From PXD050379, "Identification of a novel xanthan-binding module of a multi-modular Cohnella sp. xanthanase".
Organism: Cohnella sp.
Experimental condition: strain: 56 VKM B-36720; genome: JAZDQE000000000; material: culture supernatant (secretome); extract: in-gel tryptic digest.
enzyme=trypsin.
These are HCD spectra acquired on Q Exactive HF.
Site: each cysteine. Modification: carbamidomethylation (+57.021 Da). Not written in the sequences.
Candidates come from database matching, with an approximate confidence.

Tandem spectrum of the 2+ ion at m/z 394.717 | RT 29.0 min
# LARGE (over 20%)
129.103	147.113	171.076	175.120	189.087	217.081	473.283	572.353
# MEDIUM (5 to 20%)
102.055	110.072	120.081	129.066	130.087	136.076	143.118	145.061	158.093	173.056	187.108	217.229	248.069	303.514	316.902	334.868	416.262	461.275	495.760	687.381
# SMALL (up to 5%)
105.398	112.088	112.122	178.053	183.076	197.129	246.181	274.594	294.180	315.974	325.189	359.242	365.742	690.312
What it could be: {"TDVGGALR": "99%"}
Modifications: none; Monoisotopic mass: 787.4188 Da; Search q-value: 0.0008; Source protein: Sugar-binding protein (KB449_19365, A0ABT6TJX3); Order taken from the database: A6-L7
Identified fragments: 112.088 is imm R-17; 129.066 is int GA; 158.093 is y1-17; 175.120 is y1; 189.087 is a2; 217.081 is b2; 359.242 is y3; 416.262 is y4; 473.283 is y5; 572.353 is y6; 687.381 is y7